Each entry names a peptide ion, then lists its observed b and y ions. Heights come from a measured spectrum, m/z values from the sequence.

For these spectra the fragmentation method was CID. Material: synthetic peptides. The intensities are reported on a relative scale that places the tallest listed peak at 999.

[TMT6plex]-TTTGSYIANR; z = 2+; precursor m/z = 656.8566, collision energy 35
• (289.162, 44) [y2]
• (331.218, 311) [b1]
• (360.199, 133) [y3]
• (432.266, 178) [b2]
• (473.283, 111) [y4]
• (533.313, 200) [b3]
• (590.335, 200) [b4]
• (636.346, 178) [y5]
• (677.367, 311) [b5]
• (723.378, 111) [y6]
• (780.400, 488) [y7]
• (840.430, 999) [b6]
• (881.448, 511) [y8]
• (953.514, 955) [b7]
• (982.495, 999) [y9]
• (1024.551, 555) [b8]
• (1138.594, 621) [b9]

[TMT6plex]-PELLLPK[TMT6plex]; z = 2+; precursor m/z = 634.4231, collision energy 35
• (376.276, 180) [y1]
• (456.266, 370) [b2]
• (473.328, 999) [y2]
• (569.350, 350) [b3]
• (586.413, 310) [y3]
• (682.434, 579) [b4]
• (699.497, 240) [y4]
• (795.518, 709) [b5]
• (812.581, 210) [y5]
• (892.570, 20) [b6]
• (941.623, 30) [y6]

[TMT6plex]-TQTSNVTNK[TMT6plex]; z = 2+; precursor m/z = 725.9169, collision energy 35
• (331.218, 400) [b1]
• (376.276, 377) [y1]
• (459.276, 377) [b2]
• (490.319, 422) [y2]
• (496.782, 22) [y7^2+]
• (560.324, 389) [b3]
• (591.366, 999) [y3]
• (647.356, 366) [b4]
• (690.435, 511) [y4]
• (761.399, 477) [b5]
• (804.478, 333) [y5]
• (860.468, 721) [b6]
• (891.510, 621) [y6]
• (961.515, 366) [b7]
• (992.557, 721) [y7]
• (1075.558, 433) [b8]
• (1120.616, 522) [y8]

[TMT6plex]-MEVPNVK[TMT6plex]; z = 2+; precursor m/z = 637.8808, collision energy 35
• (361.211, 120) [b1]
• (376.276, 180) [y1]
• (475.344, 80) [y2]
• (490.253, 799) [b2]
• (589.322, 639) [b3]
• (686.374, 999) [b4]
• (785.508, 280) [y5]
• (800.417, 60) [b5]
• (899.486, 90) [b6]
• (914.551, 140) [y6]

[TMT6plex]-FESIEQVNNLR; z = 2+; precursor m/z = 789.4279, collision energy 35
• (288.203, 55) [y2]
• (308.182, 22) [y5^2+]
• (377.239, 377) [b1]
• (402.246, 89) [y3]
• (506.281, 810) [b2]
• (516.289, 222) [y4]
• (536.791, 44) [y9^2+]
• (593.313, 577) [b3]
• (601.312, 67) [y10^2+]
• (615.357, 222) [y5]
• (706.397, 599) [b4]
• (743.416, 966) [y6]
• (835.440, 899) [b5]
• (872.458, 477) [y7]
• (963.498, 744) [b6]
• (985.543, 311) [y8]
• (1062.567, 555) [b7]
• (1072.575, 999) [y9]
• (1176.610, 222) [b8]
• (1201.617, 611) [y10]
• (1290.653, 189) [b9]
• (1403.737, 266) [b10]

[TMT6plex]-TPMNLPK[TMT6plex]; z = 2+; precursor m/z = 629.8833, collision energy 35
• (331.218, 410) [b1]
• (376.276, 70) [y1]
• (428.271, 30) [b2]
• (464.778, 50) [y6^2+]
• (473.328, 699) [y2]
• (559.311, 50) [b3]
• (586.413, 100) [y3]
• (673.354, 170) [b4]
• (700.456, 110) [y4]
• (786.438, 260) [b5]
• (831.496, 40) [y5]
• (883.491, 10) [b6]
• (928.549, 999) [y6]

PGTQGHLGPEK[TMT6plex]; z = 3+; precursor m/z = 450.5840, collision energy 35
• (155.081, 80) [b2]
• (256.129, 30) [b3]
• (289.638, 130) [b6^2+]
• (301.689, 999) [y3^2+]
• (330.200, 340) [y4^2+]
• (346.180, 120) [b7^2+]
• (374.690, 100) [b8^2+]
• (376.276, 310) [y1]
• (384.188, 60) [b4]
• (386.742, 529) [y5^2+]
• (423.217, 100) [b9^2+]
• (441.209, 210) [b5]
• (455.271, 20) [y6^2+]
• (483.782, 120) [y7^2+]
• (487.738, 90) [b10^2+]
• (505.318, 210) [y2]
• (547.811, 190) [y8^2+]
• (578.268, 500) [b6]
• (598.335, 509) [y9^2+]
• (602.371, 390) [y3]
• (626.846, 669) [y10^2+]
• (659.393, 490) [y4]
• (691.352, 110) [b7]
• (748.374, 120) [b8]
• (772.477, 40) [y5]

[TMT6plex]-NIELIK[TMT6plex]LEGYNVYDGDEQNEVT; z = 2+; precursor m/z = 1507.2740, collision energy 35
• (457.297, 20) [b2]
• (586.340, 80) [b3]
• (699.424, 70) [b4]
• (812.508, 100) [b5]
• (873.514, 40) [b11^2+]
• (891.369, 40) [y8]
• (923.048, 80) [b12^2+]
• (1004.580, 70) [b13^2+]
• (1006.396, 20) [y9]
• (1062.093, 659) [b14^2+]
• (1090.604, 30) [b15^2+]
• (1101.524, 10) [y17^2+]
• (1148.117, 549) [b16^2+]
• (1169.459, 260) [y10]
• (1212.639, 240) [b17^2+]
• (1214.608, 10) [y19^2+]
• (1268.528, 30) [y11]
• (1276.668, 210) [b18^2+]
• (1279.129, 30) [y20^2+]
• (1282.850, 170) [b7]
• (1333.689, 170) [b19^2+]
• (1335.671, 150) [y21^2+]
• (1382.571, 60) [y12]
• (1398.211, 859) [b20^2+]
• (1411.892, 440) [b8]
• (1447.745, 999) [b21^2+]
• (1468.914, 110) [b9]
• (1545.634, 10) [y13]
• (1602.655, 90) [y14]
• (1631.977, 200) [b10]
• (1731.698, 40) [y15]
• (1746.020, 140) [b11]
• (1845.089, 330) [b12]

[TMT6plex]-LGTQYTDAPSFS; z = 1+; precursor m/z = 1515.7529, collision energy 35
• (501.323, 20) [b3]
• (629.382, 60) [b4]
• (792.445, 80) [b5]
• (893.493, 70) [b6]
• (1008.520, 999) [b7]
• (1079.557, 539) [b8]
• (1176.610, 20) [b9]
• (1263.642, 50) [b10]
• (1410.710, 150) [b11]

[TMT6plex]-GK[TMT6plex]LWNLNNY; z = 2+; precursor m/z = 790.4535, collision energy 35
• (472.310, 40) [b4^2+]
• (529.332, 150) [b5^2+]
• (585.874, 130) [b6^2+]
• (642.895, 290) [b7^2+]
• (644.450, 50) [b2]
• (699.917, 999) [b8^2+]
• (757.534, 70) [b3]
• (943.613, 60) [b4]
• (1057.656, 70) [b5]
• (1170.740, 60) [b6]
• (1284.783, 20) [b7]

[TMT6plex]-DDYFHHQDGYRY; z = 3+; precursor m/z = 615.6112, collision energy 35
• (338.182, 15) [y2]
• (345.197, 61) [b1]
• (454.211, 151) [b5^2+]
• (460.224, 469) [b2]
• (469.709, 999) [y7^2+]
• (501.246, 61) [y3]
• (522.740, 363) [b6^2+]
• (538.239, 227) [y8^2+]
• (558.267, 500) [y4]
• (586.770, 257) [b7^2+]
• (623.287, 91) [b3]
• (644.283, 484) [b8^2+]
• (672.794, 30) [b9^2+]
• (673.294, 409) [y5]
• (693.305, 515) [y10^2+]
• (750.818, 91) [y11^2+]
• (754.326, 45) [b10^2+]
• (770.356, 439) [b4]
• (801.353, 696) [y6]
• (907.415, 833) [b5]
• (938.411, 272) [y7]
• (1075.470, 91) [y8]

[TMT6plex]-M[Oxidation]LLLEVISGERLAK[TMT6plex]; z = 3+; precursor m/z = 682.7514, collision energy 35
• (376.276, 480) [y1]
• (377.206, 160) [b1]
• (423.274, 40) [y5^2+]
• (447.313, 200) [y2]
• (451.785, 40) [y6^2+]
• (490.290, 160) [b2]
• (495.301, 120) [y7^2+]
• (551.843, 240) [y8^2+]
• (560.397, 280) [y3]
• (603.374, 160) [b3]
• (716.498, 80) [y4]
• (722.440, 320) [y11^2+]
• (743.929, 160) [b11^2+]
• (778.982, 320) [y12^2+]
• (800.471, 80) [b12^2+]
• (835.524, 519) [y13^2+]
• (845.541, 320) [y5]
• (902.562, 80) [y6]
• (944.569, 999) [b6]
• (989.594, 80) [y7]
• (1057.653, 80) [b7]

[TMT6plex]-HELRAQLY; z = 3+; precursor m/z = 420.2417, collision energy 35
• (182.081, 110) [y1]
• (295.165, 20) [y2]
• (367.229, 20) [b1]
• (383.232, 20) [b4^2+]
• (482.780, 190) [b6^2+]
• (496.272, 10) [b2]
• (539.322, 999) [b7^2+]

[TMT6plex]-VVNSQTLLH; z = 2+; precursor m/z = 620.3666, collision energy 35
• (269.161, 120) [y2]
• (349.695, 20) [y6^2+]
• (382.245, 60) [y3]
• (611.351, 400) [y5]
• (858.488, 360) [b6]
• (971.572, 450) [b7]
• (1084.656, 999) [b8]